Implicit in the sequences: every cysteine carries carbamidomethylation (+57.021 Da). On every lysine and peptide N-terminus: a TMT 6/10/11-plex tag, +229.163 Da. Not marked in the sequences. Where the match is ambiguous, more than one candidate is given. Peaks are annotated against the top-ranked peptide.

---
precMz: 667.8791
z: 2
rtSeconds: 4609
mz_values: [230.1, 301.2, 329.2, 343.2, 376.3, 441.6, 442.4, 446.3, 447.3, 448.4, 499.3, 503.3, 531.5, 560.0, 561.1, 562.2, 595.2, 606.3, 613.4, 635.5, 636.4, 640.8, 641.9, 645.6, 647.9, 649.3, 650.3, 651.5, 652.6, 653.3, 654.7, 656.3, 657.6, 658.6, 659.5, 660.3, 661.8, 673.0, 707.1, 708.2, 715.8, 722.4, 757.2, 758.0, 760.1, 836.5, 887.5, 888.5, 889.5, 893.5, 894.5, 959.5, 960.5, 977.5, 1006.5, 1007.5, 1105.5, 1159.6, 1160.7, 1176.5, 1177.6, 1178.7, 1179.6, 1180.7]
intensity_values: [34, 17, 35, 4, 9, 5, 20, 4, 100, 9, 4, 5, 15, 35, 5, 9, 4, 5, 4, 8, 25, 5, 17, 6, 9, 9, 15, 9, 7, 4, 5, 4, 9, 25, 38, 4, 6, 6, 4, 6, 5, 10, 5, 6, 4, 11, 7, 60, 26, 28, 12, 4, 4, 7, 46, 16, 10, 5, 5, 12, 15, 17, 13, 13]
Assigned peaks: 376.3 y1+; 447.3 y2+; 562.2 y3+; 722.4 y4+; 836.5 y5+; 893.5 y6+; 1006.5 y7+; 329.2 b1+; 442.4 b2+; 499.3 b3+; 613.4 b4+; 888.5 b6+; 959.5 b7+; 301.2 a1+; 448.4 y2+ isotope; 889.5 b6+ isotope; 894.5 y6+ isotope; 1007.5 y7+ isotope
Sequence: VIGNCDAK
Certainty: 0.99
Modified residues: only the fixed ones
Elemental formula: C51[13C]8H101N13[15N]2O17S
Theoretical neutral mass: 1333.7430 Da
Bond coverage: 7 of 7
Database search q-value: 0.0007
Source protein: Asparaginyl-tRNA synthetase (NARS2, Q96I59)
Organism: Homo sapiens

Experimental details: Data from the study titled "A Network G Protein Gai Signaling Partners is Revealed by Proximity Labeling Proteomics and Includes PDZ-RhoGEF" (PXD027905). organism=Homo sapiens. The protein sample was treated with trypsin for digestion. The mass spectrometer used was Orbitrap Fusion, with CID as the fragmentation method. Low-resolution MS/MS; allow 0.5 m/z on fragment masses.